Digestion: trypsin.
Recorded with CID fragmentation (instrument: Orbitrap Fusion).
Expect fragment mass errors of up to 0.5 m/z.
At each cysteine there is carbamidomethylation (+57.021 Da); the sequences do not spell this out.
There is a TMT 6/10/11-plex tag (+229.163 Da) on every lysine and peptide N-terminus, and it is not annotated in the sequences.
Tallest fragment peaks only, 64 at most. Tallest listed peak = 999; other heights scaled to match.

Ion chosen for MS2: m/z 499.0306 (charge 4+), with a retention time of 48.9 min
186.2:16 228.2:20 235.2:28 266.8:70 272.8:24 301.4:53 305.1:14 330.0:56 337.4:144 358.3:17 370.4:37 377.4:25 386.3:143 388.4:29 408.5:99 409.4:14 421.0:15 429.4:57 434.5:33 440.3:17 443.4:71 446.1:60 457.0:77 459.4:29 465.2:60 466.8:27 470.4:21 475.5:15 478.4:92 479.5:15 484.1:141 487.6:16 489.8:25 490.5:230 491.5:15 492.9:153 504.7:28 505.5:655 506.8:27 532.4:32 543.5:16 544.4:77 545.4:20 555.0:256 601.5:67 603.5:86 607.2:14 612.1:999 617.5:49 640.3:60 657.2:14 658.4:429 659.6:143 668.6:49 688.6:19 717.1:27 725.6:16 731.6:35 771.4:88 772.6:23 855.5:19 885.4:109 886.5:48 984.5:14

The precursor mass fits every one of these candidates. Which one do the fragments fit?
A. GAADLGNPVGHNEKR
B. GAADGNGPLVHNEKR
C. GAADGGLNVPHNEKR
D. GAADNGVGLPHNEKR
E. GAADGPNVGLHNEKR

GAADGGLNVPHNEKR, choice C.

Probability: 99%
Interpreted peaks: y2 at 532.4, y2++ at 266.8, y4++ at 388.4, y5++ at 457.0, y6++ at 505.5, y7++ at 555.0, y8++ at 612.1, y8+++ at 408.5, y9++ at 668.6, b2 at 358.3, b3 at 429.4, b4 at 544.4, b6 at 658.4, b7 at 771.4, b7++ at 386.3, b8 at 885.4, b8++ at 443.4, b9++ at 492.9, b13++ at 731.6, y9-H2O++ at 659.6, b6-H2O at 640.3, b7-H2O++ at 377.4, y11+++ or b9-H2O++ at 484.1, b4 iso1 at 545.4, b7 iso1 at 772.6, b8 iso1 at 886.5